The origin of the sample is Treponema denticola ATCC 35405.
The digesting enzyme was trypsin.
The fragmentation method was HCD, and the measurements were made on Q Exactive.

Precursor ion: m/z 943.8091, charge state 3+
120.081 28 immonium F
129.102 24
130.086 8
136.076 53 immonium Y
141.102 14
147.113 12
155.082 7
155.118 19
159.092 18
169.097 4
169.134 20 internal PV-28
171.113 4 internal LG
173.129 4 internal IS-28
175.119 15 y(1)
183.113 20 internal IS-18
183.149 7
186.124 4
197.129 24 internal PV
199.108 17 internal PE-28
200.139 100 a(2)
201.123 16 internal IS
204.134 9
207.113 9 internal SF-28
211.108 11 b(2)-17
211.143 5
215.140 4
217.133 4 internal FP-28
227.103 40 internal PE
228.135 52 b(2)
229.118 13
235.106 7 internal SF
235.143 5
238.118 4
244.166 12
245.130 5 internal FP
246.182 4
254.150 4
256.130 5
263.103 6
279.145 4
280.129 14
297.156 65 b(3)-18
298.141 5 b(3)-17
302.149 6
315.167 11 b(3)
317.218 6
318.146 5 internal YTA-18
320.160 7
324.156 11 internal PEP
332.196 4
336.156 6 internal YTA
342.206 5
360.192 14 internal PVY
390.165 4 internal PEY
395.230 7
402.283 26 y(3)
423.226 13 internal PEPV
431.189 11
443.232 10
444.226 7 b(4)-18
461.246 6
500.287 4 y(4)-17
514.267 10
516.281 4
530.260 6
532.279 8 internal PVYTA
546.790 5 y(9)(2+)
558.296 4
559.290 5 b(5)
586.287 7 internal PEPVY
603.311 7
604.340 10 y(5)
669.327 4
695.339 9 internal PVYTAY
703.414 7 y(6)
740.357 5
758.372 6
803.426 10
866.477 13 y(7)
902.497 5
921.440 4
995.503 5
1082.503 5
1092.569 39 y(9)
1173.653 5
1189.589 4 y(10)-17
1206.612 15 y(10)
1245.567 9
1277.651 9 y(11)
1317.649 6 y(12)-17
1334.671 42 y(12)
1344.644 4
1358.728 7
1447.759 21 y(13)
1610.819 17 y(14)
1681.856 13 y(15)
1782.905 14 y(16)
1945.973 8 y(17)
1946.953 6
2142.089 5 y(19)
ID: NISFPEPVYTAYLGANPEYVSDKVR (0.99)
Modifications: none
Calculated monoisotopic mass: 2828.4021 Da
Error: +1.2 ppm
Bonds covered: 18 of 24
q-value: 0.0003
Taxon: Treponema denticola
Observed mass: 2828.405 Da